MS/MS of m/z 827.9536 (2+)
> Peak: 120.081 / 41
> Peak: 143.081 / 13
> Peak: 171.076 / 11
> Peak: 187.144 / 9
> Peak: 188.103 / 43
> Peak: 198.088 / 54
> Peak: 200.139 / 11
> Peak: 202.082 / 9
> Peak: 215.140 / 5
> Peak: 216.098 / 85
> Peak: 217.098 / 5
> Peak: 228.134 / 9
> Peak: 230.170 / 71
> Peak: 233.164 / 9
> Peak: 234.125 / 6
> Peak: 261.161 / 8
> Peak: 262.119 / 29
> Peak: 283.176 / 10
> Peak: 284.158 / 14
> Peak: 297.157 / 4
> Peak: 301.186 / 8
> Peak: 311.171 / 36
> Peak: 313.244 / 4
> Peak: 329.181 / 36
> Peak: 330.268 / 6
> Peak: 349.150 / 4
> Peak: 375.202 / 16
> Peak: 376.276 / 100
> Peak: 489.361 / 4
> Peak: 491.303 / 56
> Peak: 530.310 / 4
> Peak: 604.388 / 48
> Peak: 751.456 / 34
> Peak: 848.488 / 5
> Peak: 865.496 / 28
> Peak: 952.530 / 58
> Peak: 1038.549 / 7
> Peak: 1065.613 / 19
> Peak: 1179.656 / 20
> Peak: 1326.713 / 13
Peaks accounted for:
y1	376.276
y2	491.303
y3	604.388
y4	751.456
y5	865.496
y6	952.530
y7	1065.613
y8	1179.656
b2	216.098
b3	329.181
b2-H2O	198.088
b3-H2O	311.171
a2	188.103
a3	301.186
int. TL-CO	187.144
int. NL-CO	200.139
int. SN	202.082
int. TL	215.140
int. NL	228.134
int. LF-CO	233.164
int. FN-CO	234.125
int. LF	261.161
int. FN	262.119
int. SNF	349.150
int. LFN	375.202
F immonium	120.081
cleaved tag	230.170
Best match: NTLFNLSNFLDK[+229.1629] - 0.99
Modifications: a TMT 6/10/11-plex tag on K12; Formula: C73[13C]4H120N17[15N]O22; Theoretical neutral mass: 1653.8929 Da; Observed mass: 1653.893 Da; Order taken from the database: N1-T2

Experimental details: Sample from Mus musculus. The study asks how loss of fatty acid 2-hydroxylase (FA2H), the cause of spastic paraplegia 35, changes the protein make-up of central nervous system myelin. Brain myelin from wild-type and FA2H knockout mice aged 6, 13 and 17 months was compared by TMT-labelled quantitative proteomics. The sample: material: brain myelin; mixed conditions: wild type and FA2H knockout at 6, 13 and 17 months. Peptides were produced with trypsin as the protease. Instrument of acquisition: LTQ Orbitrap Velos. The peak lists were processed by MaxQuant, which moves fragments of known charge to their 1+ m/z.